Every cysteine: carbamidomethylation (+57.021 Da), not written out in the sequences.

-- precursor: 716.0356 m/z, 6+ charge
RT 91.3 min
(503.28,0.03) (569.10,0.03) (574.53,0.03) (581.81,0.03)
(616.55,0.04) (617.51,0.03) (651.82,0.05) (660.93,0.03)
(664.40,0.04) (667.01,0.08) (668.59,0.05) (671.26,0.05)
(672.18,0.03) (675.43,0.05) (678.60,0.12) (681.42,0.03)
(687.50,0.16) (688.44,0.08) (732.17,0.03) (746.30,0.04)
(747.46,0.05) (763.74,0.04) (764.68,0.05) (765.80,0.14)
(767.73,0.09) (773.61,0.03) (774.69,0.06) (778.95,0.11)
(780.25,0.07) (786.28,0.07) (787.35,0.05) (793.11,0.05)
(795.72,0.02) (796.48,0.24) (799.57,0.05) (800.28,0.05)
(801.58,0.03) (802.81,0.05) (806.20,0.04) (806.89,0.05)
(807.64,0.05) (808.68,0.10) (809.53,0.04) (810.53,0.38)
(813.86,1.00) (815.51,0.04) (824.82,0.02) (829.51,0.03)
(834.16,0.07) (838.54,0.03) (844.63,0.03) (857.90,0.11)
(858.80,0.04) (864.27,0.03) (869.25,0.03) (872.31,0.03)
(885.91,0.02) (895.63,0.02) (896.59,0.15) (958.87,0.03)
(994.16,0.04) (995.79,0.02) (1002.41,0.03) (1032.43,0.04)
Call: DLSSGHLLHHTLGTHDFEYQMEIAKKLTCAAVAIKRAE
Probability correct: 90%
Molecular formula: C188H300N54O57S2
Monoisotopic mass: 4290.1678 Da
Precursor error: +0.5 ppm
Intensity explained: 14%
Cleavages seen: 5 of 37
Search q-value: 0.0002
Protein: Probable pyruvate decarboxylase Pdc101 (pdc101, Q92345)
Residues: 111-148
Protein's organism: Schizosaccharomyces pombe
Precursor neutral mass: 4290.170 Da
Order not fixed by the main ion series: D1-F17, Y19-V32, K35-E38
Assignments: 503.28 -> y4, 616.55 -> y5, 687.50 -> y6, 688.44 -> y6 iso1, 765.80 -> y20+++, 808.68 -> y21+++, 857.90 -> y22+++ or y8

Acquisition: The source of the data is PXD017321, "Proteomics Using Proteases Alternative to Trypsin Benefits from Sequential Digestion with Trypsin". Material from Schizosaccharomyces pombe OY26 was analysed. Experimental condition: strain: oy26; material: whole cell lysate; extract: in-gel digest with AspN. Digestion of the proteins employed Asp-N. MS/MS on LTQ Orbitrap Elite, fragmentation by CID. MS2 resolution: low (0.5 m/z tolerance).